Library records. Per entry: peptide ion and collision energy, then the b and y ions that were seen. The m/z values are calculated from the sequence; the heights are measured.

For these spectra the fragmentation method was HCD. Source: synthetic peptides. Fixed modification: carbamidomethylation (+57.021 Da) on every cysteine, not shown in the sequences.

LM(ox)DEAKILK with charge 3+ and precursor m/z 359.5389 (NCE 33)
m/z = 147.11 | rel_int = 999 | ann = y1 / m/z = 260.20 | rel_int = 679 | ann = y2 / m/z = 373.28 | rel_int = 390 | ann = y3 /
m/z = 572.41 | rel_int = 300 | ann = y5 / m/z = 501.38 | rel_int = 170 | ann = y4 / m/z = 376.15 | rel_int = 140 | ann = b3 /
m/z = 701.46 | rel_int = 140 | ann = y6 / m/z = 261.13 | rel_int = 120 | ann = b2 / m/z = 816.48 | rel_int = 100 | ann = y7 /
m/z = 286.71 | rel_int = 80 | ann = y5^2+ / m/z = 408.74 | rel_int = 80 | ann = y7^2+ / m/z = 482.26 | rel_int = 70 | ann = y8^2+ /
m/z = 704.33 | rel_int = 70 | ann = b6 / m/z = 505.20 | rel_int = 50 | ann = b4 / m/z = 576.23 | rel_int = 30 | ann = b5 /
m/z = 187.14 | rel_int = 20 | ann = y3^2+ / m/z = 251.19 | rel_int = 20 | ann = y4^2+ / m/z = 351.23 | rel_int = 20 | ann = y6^2+

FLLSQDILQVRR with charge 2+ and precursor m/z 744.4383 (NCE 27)
m/z = 784.52 | rel_int = 999 | ann = y6 / m/z = 392.76 | rel_int = 949 | ann = y6^2+ / m/z = 704.36 | rel_int = 679 | ann = b6 /
m/z = 175.12 | rel_int = 649 | ann = y1 / m/z = 261.16 | rel_int = 589 | ann = b2 / m/z = 614.36 | rel_int = 410 | ann = y10^2+ /
m/z = 1313.76 | rel_int = 400 | ann = b11 / m/z = 514.30 | rel_int = 210 | ann = y8^2+ / m/z = 374.24 | rel_int = 170 | ann = b3 /
m/z = 557.82 | rel_int = 160 | ann = y9^2+ / m/z = 670.90 | rel_int = 140 | ann = y11^2+ / m/z = 671.43 | rel_int = 120 | ann = y5 /
m/z = 1227.72 | rel_int = 120 | ann = y10 / m/z = 461.28 | rel_int = 100 | ann = b4 / m/z = 450.27 | rel_int = 90 | ann = y7^2+ /
m/z = 899.54 | rel_int = 90 | ann = y7 / m/z = 1114.63 | rel_int = 80 | ann = y9 / m/z = 331.22 | rel_int = 60 | ann = y2 /
m/z = 589.33 | rel_int = 60 | ann = b5 / m/z = 817.45 | rel_int = 60 | ann = b7 / m/z = 1027.60 | rel_int = 50 | ann = y8 /
m/z = 930.53 | rel_int = 40 | ann = b8

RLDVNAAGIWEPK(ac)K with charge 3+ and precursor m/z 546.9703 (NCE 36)
m/z = 414.27 | rel_int = 999 | ann = y3 / m/z = 797.43 | rel_int = 599 | ann = b8 / m/z = 598.33 | rel_int = 410 | ann = b5 /
m/z = 669.37 | rel_int = 340 | ann = b6 / m/z = 729.39 | rel_int = 180 | ann = y5 / m/z = 317.22 | rel_int = 170 | ann = y2 /
m/z = 385.22 | rel_int = 150 | ann = b3 / m/z = 484.29 | rel_int = 110 | ann = b4 / m/z = 740.40 | rel_int = 100 | ann = b7 /
m/z = 899.50 | rel_int = 100 | ann = y7 / m/z = 910.51 | rel_int = 100 | ann = b9 / m/z = 335.19 | rel_int = 80 | ann = b6^2+ /
m/z = 543.31 | rel_int = 70 | ann = y4 / m/z = 147.11 | rel_int = 30 | ann = y1 / m/z = 299.67 | rel_int = 30 | ann = b5^2+ /
m/z = 370.71 | rel_int = 30 | ann = b7^2+ / m/z = 365.20 | rel_int = 20 | ann = y5^2+ / m/z = 842.48 | rel_int = 20 | ann = y6 /
m/z = 970.54 | rel_int = 10 | ann = y8